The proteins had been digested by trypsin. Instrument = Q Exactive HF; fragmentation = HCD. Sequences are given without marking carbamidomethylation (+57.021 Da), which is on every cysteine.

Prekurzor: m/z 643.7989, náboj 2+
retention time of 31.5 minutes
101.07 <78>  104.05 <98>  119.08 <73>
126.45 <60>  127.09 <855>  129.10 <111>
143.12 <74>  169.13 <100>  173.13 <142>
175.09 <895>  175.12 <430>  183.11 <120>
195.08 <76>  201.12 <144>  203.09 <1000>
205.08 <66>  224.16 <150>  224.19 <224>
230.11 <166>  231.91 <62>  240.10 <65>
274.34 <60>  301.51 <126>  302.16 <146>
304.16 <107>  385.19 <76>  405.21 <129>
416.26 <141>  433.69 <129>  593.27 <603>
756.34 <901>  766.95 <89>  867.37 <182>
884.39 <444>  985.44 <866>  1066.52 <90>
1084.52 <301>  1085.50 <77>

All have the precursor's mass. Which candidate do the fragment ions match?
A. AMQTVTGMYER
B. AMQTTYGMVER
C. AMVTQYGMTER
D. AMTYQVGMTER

The answer is C.

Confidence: 99%
Matched peaks:
101.07 → imm Q
104.05 → imm M
173.13 → int. VT-CO
175.09 → a2
175.12 → y1
183.11 → int. VT-H2O
201.12 → int. VT
203.09 → b2
230.11 → int. TQ
302.16 → b3
304.16 → y2
385.19 → b4-H2O
405.21 → y3
433.69 → y7-H2O^2
593.27 → y5
756.34 → y6
867.37 → y7-NH3
884.39 → y7
985.44 → y8
1084.52 → y9